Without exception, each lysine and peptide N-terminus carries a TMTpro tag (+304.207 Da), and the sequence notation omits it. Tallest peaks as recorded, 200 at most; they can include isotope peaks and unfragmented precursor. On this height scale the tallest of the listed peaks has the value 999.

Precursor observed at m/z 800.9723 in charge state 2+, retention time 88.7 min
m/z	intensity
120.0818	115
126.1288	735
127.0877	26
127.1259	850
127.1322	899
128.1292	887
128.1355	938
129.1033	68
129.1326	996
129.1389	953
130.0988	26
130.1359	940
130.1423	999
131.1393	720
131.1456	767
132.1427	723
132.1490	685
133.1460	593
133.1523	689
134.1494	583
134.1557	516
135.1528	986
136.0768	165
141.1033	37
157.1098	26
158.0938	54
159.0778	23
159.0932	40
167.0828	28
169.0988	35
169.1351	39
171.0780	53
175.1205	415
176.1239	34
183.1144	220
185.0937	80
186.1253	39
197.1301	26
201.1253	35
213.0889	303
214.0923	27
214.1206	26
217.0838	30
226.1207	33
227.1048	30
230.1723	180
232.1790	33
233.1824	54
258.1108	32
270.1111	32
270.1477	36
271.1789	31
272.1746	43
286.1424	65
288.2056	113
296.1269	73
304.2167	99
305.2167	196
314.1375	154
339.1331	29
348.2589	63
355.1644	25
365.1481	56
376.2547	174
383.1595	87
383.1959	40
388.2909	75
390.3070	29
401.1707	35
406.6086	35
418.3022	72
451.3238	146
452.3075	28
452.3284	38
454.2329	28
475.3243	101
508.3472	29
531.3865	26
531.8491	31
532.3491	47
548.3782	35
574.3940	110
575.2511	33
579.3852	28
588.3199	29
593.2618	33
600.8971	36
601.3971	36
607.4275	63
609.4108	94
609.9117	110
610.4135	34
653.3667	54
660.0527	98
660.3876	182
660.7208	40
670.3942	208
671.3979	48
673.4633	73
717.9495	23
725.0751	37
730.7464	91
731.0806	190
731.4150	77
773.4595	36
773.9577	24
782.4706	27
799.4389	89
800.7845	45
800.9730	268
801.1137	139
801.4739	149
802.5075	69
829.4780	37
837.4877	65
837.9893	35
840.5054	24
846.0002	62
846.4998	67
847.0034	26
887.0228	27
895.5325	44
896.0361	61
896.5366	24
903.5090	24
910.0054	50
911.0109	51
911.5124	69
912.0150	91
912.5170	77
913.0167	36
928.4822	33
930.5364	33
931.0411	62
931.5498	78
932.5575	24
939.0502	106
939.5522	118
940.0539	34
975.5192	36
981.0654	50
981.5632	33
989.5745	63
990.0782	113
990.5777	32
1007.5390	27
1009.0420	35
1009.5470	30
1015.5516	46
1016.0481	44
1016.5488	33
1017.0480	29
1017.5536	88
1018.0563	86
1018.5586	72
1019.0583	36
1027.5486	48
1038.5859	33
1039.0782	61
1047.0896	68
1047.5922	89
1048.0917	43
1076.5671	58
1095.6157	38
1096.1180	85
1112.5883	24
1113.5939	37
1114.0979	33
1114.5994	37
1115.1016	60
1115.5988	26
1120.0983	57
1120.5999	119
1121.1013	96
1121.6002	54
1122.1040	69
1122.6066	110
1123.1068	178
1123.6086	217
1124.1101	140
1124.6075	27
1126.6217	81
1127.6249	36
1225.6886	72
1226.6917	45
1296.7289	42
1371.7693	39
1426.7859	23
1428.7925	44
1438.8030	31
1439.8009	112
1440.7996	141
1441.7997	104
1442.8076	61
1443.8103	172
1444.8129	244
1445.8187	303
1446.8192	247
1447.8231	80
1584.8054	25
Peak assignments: 175.1205 y1 +R | 288.2056 y2 +L | 670.3942 y6 | 928.4822 y8 +EE | 1027.5486 y9 +V | 1126.6217 y10 +V | 1225.6886 y11 +V | 376.2547 b1 +A | 475.3243 b2 +V | 574.3940 b3 +V | 673.4633 b4 +V | 931.5498 b6 +EE | 157.1098 y1-H2O | 158.0938 y1-NH3 | 271.1789 y2-NH3 | 653.3667 y6-NH3 | 348.2589 a1 | 800.9730 precursor++ | 305.2167 whole tag | 126.1288 reporter ion | 127.1259 reporter ion | 127.1322 reporter ion | 128.1292 reporter ion | 128.1355 reporter ion | 129.1326 reporter ion | 129.1389 reporter ion | 130.1359 reporter ion | 130.1423 reporter ion | 131.1393 reporter ion | 131.1456 reporter ion | 132.1427 reporter ion | 132.1490 reporter ion | 133.1460 reporter ion | 133.1523 reporter ion | 134.1494 reporter ion | 134.1557 reporter ion | 135.1528 reporter ion | 176.1239 y1 isotope | 671.3979 y6 isotope | 801.4739 precursor++ isotope | 932.5575 b6 isotope | 1127.6249 y10 isotope | 1226.6917 y11 isotope
Call: AVVVEEPVGELR
How sure: almost certain
Next best: none close
Modified residues: only the fixed ones; Mass error: +9.0 ppm; Bond coverage: 7 of 11; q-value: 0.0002; Taxon: Mus musculus; Order not shown by the fragments: P7-E10

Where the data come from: The sample was obtained from Mus musculus. The sample: run type: fraction series; material: neocortex; fraction: basic pH fraction 42. For digestion, trypsin was used. Spectra were recorded on Orbitrap Exploris 480 using HCD fragmentation.